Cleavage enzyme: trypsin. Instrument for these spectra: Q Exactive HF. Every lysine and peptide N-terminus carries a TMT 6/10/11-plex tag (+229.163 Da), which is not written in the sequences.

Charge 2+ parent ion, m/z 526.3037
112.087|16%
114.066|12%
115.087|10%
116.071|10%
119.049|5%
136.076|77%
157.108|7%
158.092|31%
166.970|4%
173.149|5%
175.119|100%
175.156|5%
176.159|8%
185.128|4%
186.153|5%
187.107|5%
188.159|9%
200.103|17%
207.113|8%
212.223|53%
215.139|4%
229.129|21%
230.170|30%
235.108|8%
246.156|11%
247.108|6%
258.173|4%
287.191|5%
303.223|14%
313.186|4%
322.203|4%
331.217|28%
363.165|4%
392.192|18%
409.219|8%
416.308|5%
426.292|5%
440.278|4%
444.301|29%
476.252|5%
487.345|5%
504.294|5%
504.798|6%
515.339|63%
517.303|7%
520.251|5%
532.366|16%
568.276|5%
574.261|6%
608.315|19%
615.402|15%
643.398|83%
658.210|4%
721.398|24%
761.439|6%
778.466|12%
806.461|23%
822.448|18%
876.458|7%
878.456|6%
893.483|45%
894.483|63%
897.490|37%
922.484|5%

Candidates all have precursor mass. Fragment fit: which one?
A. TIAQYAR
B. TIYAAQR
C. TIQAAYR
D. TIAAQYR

A. Tally of matched b and y ions: 10 for A, 5 for B, 7 for C and 6 for D.

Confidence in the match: very strong, 99%
What each peak is: y1 = 175.119, y2 = 246.156, y3 = 409.219, y5 = 608.315, y6 = 721.398, b1 = 331.217, b2 = 444.301, b3 = 515.339, b4 = 643.398, b5 = 806.461, y1-H2O = 157.108, y1-NH3 = 158.092, y2-NH3 = 229.129, y3-NH3 = 392.192, y4-NH3 = 520.251, b2-H2O = 426.292, a1 = 303.223, a2 = 416.308, a3 = 487.345, a4 = 615.402, a5 = 778.466, p-H2O++ = 517.303, IA internal = 185.128, AQ internal = 200.103, YA-CO internal = 207.113, YA internal = 235.108, IAQ internal = 313.186, AQY internal = 363.165, IAQY internal = 476.252, imm(R-NH3) = 112.087, imm(Y) = 136.076, intact tag = 230.170